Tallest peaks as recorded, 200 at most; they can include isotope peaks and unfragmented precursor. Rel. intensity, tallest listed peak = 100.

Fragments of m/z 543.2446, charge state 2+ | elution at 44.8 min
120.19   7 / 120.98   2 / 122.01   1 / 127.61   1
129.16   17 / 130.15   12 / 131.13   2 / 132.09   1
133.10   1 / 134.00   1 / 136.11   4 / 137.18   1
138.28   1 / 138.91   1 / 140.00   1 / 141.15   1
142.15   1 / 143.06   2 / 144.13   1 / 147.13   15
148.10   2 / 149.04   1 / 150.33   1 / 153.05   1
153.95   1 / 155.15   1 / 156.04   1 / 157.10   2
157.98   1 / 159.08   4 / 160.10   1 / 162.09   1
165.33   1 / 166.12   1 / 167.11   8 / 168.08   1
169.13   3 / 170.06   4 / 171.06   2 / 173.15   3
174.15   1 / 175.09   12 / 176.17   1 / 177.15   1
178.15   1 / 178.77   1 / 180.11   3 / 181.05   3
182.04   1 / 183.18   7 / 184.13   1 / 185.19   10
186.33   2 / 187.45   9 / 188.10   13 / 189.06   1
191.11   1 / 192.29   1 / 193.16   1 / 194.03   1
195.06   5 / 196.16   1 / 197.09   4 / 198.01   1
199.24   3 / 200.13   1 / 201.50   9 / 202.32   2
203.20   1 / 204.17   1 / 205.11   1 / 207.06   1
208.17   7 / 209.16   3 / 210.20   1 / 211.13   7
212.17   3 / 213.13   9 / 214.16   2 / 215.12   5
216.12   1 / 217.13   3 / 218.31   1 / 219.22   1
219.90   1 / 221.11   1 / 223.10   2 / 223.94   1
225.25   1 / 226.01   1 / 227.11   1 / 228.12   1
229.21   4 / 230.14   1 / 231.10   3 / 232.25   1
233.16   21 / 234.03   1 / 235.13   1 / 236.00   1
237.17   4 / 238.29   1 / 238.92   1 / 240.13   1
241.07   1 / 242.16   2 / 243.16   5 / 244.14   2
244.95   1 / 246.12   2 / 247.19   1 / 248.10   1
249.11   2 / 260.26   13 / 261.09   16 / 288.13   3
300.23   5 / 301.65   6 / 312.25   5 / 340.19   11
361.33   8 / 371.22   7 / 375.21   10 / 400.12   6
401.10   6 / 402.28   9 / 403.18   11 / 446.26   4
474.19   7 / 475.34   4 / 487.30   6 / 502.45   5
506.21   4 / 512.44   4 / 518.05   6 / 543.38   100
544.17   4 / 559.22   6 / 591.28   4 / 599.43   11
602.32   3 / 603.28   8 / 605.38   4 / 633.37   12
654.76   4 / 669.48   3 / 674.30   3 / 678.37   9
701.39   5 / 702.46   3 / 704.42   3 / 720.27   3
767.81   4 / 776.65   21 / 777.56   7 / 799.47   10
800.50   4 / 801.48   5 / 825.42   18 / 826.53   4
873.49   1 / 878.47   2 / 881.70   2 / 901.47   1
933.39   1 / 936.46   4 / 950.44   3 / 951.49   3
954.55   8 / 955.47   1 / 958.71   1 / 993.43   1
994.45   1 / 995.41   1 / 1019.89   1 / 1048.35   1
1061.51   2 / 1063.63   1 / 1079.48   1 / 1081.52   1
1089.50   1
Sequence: MEFSDDTLK
Chance of being right: 99%
Modified residues: none; Calculated mass: 1084.4747 Da; Observed mass: 1084.475 Da; Stretches of unproven order: none
Fragment matches:
y1 +K: 147.13
y2 +L: 260.26
y3 +T: 361.33
y5 +DD: 591.28
y6 +S: 678.37
y7 +F: 825.42
y8 +E: 954.55
b2 +ME: 261.09
y1-H2O: 129.16
y8-H2O: 936.46
a2: 233.16
imm F: 120.19
y7 M+1: 826.53
y8 M+1: 955.47

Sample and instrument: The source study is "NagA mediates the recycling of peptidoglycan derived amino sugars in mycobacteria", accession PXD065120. The material is from Mycolicibacterium smegmatis. Experimental condition: material: whole cells; medium: Middlebrook 7H9; time: mid-exponential phase (OD600 0.8); genotype: wild type. The digestion used trypsin. The instrument in this experiment was Orbitrap Fusion. Fragment tolerance: 0.5 m/z.